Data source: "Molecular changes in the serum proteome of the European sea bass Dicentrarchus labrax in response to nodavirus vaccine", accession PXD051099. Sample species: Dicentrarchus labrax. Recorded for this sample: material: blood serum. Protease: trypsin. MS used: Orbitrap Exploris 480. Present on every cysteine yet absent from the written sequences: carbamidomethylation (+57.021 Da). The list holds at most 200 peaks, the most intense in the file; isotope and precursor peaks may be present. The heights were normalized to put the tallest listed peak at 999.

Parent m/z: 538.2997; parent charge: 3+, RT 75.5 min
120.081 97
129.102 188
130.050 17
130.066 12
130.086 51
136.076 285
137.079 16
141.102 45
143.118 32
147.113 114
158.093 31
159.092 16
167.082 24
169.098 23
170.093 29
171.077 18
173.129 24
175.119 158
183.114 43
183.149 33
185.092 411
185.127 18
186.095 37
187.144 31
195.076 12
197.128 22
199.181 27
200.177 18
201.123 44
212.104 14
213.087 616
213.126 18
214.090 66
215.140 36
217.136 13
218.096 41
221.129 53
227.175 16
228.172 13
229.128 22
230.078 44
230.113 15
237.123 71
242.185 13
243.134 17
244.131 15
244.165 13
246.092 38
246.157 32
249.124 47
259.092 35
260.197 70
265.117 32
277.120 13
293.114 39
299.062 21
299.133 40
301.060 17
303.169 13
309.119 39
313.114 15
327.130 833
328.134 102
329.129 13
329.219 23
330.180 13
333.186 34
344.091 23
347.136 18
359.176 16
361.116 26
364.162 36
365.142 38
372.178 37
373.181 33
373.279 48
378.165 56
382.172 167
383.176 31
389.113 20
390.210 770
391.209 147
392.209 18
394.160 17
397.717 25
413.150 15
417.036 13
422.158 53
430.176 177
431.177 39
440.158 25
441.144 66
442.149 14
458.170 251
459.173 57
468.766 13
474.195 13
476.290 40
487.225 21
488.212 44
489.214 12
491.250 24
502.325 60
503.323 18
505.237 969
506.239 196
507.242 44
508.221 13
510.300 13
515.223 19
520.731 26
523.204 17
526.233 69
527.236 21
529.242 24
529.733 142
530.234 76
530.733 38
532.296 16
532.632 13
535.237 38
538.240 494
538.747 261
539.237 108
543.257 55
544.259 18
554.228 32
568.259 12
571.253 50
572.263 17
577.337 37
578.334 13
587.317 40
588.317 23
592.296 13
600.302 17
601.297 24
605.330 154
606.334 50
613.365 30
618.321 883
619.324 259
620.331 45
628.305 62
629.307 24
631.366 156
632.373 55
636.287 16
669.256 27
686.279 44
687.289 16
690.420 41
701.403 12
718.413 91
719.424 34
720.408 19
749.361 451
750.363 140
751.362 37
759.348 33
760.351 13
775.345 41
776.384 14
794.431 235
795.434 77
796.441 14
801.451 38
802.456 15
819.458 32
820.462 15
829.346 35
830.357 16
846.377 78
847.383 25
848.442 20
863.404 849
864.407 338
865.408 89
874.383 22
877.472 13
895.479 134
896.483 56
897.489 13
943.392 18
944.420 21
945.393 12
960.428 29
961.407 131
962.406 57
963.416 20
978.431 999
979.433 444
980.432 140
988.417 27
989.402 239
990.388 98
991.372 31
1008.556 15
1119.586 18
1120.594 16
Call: KVTFELTYEELLK
Confidence: 0.90
Modified residues: none
Elemental formula: C76H121N15O23
Calculated monoisotopic mass: 1611.8760 Da
Error: +0.8 ppm
Intensity explained: 15%
Backbone bonds with an ion: 11 of 12
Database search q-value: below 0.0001
Protein match: Inter-alpha-trypsin inhibitor heavy chain 3b, tandem duplicate 1 (LOC127372346, A0A8P4KPX1)
Species: Dicentrarchus labrax
Stretches of unproven order: K1-V2
Fragment ions: y1 at 147.113, y2 at 260.197, y3 at 373.279, y3²⁺ at 187.144, y4 at 502.325, y5 at 631.366, y6 at 794.431, y6²⁺ at 397.717, y7 at 895.479, y8 at 1008.556, b2 at 228.172, b3 at 329.219, b4 at 476.290, b5 at 605.330, b5²⁺ at 303.169, b6 at 718.413, b7 at 819.458, y1-H2O at 129.102, y1-NH3 at 130.086, y2-H2O at 242.185, y7-H2O at 877.472, y9-H2O at 1119.586, b5-H2O at 587.317, b7-H2O at 801.451, a2 at 200.177, a5 at 577.337, a6 at 690.420, precursor-H2O³⁺ at 532.296, F immonium at 120.081, Y immonium at 136.076, Y immonium+i at 137.079, precursor-H2O³⁺+i at 532.632, a5+i at 578.334, b5-H2O+i at 588.317, b5+i at 606.334, y5+i at 632.373, y6+i at 795.434, y6+2i at 796.441, b7-H2O+i at 802.456, b7+i at 820.462, y7+i at 896.483, y7+2i at 897.489, y9-H2O+i at 1120.594